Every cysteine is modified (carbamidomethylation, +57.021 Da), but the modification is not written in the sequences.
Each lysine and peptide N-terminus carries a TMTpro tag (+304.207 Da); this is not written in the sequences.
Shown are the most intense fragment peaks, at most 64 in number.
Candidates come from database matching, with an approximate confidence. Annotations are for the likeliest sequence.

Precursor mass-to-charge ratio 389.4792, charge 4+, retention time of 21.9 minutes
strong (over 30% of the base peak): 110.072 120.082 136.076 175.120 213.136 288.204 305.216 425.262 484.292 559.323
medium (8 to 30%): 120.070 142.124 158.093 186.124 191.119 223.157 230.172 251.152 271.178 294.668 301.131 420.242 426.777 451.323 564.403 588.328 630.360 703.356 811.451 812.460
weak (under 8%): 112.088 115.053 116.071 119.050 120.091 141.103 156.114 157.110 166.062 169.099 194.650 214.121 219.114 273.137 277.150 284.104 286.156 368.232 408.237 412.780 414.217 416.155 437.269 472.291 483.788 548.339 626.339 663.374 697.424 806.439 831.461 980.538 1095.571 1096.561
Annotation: [(175.120, "y1 +R"), (288.204, "y2 +L"), (425.262, "y3 +H"), (213.136, "y3++"), (588.328, "y4 +Y"), (294.668, "y4++"), (703.356, "y5 +D"), (420.242, "b1 +D"), (426.777, "b2++ +K"), (484.292, "b3++ +D"), (157.110, "y1-H2O"), (158.093, "y1-NH3"), (271.178, "y2-NH3"), (408.237, "y3-NH3"), (286.156, "y4-NH3++"), (559.323, "y6-H2O++"), (223.157, "int HL-CO"), (251.152, "int HL"), (273.137, "int YH-CO"), (301.131, "int YH"), (414.217, "int YHL"), (416.155, "int DYH"), (548.339, "int KD"), (110.072, "imm. H"), (112.088, "imm. R-NH3"), (136.076, "imm. Y"), (305.216, "cleaved tag")]
Sequence: DKDYHLR (very strong)
Modified residues: only the fixed ones | Calculated mass: 1553.8811 Da | Error: +4.2 ppm | Bonds covered: 6 of 6 | Protein: Phosphatidylinositol 3,4,5-trisphosphate-dependent Rac exchanger 2 protein (Prex2, Q3LAC4) | Order not shown by the fragments: none

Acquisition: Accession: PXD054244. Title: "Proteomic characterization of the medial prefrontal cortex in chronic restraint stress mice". Species of origin: Mus musculus. Digest: trypsin. The mass spectrometer was Orbitrap Fusion Lumos.